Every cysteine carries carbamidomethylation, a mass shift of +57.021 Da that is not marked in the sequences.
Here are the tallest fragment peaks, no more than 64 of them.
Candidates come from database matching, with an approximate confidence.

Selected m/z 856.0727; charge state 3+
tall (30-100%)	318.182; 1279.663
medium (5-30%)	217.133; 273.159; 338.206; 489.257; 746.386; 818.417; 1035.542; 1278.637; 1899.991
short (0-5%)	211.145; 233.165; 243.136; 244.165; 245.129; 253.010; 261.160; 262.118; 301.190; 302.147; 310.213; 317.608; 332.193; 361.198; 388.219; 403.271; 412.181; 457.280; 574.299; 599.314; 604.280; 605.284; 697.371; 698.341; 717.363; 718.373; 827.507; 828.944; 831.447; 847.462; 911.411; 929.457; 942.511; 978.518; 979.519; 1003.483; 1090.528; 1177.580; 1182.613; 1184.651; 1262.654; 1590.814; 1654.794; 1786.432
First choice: (-17.03)-QLLFNFPADQMTSSGQPFWSGPK
How sure: very strong, 99%
Molecular formula: C119H168N28O34S | Measured neutral mass: 2565.196 Da | Residues the ladder does not order: Q1-L3, F4-N5, P7-T12, G15-Q16, P17-F18, P22-K23
Fragment annotation:
244.165	y2
301.190	y3
388.219	y4
574.299	y5
818.417	y7
1003.483	y9
1090.528	y10
1177.580	y11
338.206	b3
599.314	b5
746.386	b6
929.457	y8-NH3
310.213	a3

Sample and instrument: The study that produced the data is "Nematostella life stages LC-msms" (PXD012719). Material from Nematostella vectensis was analysed. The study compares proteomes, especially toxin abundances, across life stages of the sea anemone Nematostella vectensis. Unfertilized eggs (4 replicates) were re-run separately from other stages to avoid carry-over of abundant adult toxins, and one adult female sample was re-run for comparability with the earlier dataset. The enzyme used for digestion was trypsin. Note that the instrument was Q Exactive. Fragment m/z values are singly charged equivalents where a charge could be assigned, and as recorded otherwise.